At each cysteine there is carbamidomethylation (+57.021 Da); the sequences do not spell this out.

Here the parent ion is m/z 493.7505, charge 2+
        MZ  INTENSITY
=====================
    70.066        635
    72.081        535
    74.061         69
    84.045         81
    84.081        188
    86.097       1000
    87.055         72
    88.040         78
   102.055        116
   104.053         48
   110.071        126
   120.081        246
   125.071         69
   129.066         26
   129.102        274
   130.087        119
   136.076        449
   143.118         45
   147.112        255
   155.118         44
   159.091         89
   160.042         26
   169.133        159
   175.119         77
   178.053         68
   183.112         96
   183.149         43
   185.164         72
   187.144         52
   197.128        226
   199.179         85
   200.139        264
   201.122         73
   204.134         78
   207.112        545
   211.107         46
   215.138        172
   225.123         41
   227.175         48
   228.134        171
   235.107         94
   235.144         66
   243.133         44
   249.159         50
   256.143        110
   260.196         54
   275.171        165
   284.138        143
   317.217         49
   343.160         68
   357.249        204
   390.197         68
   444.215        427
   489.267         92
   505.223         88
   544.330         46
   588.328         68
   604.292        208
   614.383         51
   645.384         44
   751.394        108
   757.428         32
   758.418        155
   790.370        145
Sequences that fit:
1. VPWVDDAGK (99%)
Chemical formula: C45H67N11O14; Precursor error: -0.5 ppm; Share of listed intensity explained: 39%; Backbone bonds with an ion: 8 of 8; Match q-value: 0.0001; Residues the ladder does not order: none
Peaks accounted for: 147.112 y1 +K | 204.134 y2 +G | 275.171 y3 +A | 390.197 y4 +D | 505.223 y5 +D | 604.292 y6 +V | 790.370 y7 +W | 444.215 y8²⁺ +P | 197.128 b2 +VP | 129.102 y1-H2O | 130.087 y1-NH3 | 169.133 a2 | 70.066 immonium P | 72.081 immonium V | 84.081 immonium K-NH3 | 88.040 immonium D | 159.091 immonium W

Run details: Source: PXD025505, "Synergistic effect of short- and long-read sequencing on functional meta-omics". The sample: organism: human gut metagenome; material: feces; clinical group: healthy; extract: protein fraction from sequential DNA/RNA/protein extraction, in-gel tryptic digest. The protease here was trypsin. These spectra were measured on Q Exactive HF.